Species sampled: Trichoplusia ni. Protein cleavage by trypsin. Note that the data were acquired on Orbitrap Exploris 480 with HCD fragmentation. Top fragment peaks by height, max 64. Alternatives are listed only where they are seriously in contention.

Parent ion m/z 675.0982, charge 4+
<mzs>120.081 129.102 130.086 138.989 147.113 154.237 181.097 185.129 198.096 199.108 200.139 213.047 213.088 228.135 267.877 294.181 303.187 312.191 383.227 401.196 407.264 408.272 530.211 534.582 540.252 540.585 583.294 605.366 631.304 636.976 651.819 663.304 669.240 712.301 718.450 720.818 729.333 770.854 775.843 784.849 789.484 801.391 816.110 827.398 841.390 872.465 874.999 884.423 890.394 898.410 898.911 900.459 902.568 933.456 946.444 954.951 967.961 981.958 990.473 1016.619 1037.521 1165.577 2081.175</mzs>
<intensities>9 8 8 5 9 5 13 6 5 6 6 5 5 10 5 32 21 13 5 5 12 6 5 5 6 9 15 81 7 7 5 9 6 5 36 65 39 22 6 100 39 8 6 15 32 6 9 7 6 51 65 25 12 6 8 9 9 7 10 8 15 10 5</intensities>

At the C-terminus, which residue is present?
K (lysine).

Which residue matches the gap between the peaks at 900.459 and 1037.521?
They sit 137.062 apart, and that matches histidine (H) (residue mass 137.059).

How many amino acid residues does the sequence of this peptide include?
It has 22 residues.

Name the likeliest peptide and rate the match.
SIREEWVHQC(cam)DQLNLALPTLFK
Estimated confidence: very high, 99%

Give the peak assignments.
784.849: b12++, 605.366: y5, 720.818: b11++, 898.911: b14++ iso1, 898.410: b14++, 789.484: y7, 718.450: y6, 294.181: y2, 841.390: b13++, 900.459: b7, 303.187: y5++, 1037.521: b8, 583.294: b9++, 181.097: internal-PT-H2O, 312.191: internal-LPT, 902.568: y8, 407.264: y3, 1165.577: b9, 228.135: internal-LN, 990.473: b16++, 120.081: immonium F, 954.951: b15++, 147.113: y1, 663.304: b10++, 946.444: b15-NH3++, 130.086: y1-NH3, 1016.619: y9, 129.102: y1-H2O, 801.391: b6, 981.958: b16-NH3++, 636.976: b15+++, 199.108: internal-PT, 775.843: b12-H2O++, 872.465: a7, 200.139: internal-LN-CO, 185.129: internal-LA, 401.196: b6++, 712.301: b11-NH3++, 383.227: internal-ALPT